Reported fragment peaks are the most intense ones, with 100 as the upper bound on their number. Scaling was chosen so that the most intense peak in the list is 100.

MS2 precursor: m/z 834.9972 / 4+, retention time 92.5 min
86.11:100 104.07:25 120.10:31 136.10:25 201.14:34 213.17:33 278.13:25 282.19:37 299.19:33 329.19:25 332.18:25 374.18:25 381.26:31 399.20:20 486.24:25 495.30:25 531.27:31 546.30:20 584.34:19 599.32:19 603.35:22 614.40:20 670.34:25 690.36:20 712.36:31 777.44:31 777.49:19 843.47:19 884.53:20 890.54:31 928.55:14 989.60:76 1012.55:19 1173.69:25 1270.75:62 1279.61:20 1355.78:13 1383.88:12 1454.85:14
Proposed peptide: AIMTNLALALKATGMGLLVAIPAIVIYNLLVR 0.90
Molecular formula: C155H270N38O38S2
Error: -6.2 ppm
Intensity explained: 38%
Cleavages seen: 11 of 31
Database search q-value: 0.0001
Species: Helicobacter pylori
Explained peaks: 299.19 [y5-NH3(2+)], 399.20 [b4-H2O], 495.30 [y8(2+)], 531.27 [b5], 614.40 [y5], 777.44 [y6], 777.49 [y14(2+)], 890.54 [y7], 989.60 [y8], 1012.55 [b10], 1173.69 [y10], 1270.75 [y11], 1383.88 [y12], 1454.85 [y13]

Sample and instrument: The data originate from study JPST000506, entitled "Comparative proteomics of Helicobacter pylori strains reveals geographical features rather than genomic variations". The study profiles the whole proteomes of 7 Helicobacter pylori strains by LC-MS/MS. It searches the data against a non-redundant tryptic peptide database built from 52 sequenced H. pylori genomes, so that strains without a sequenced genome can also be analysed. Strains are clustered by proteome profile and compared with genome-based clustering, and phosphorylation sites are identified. Recorded for this sample: organism: Helicobacter pylori. The protease here was trypsin.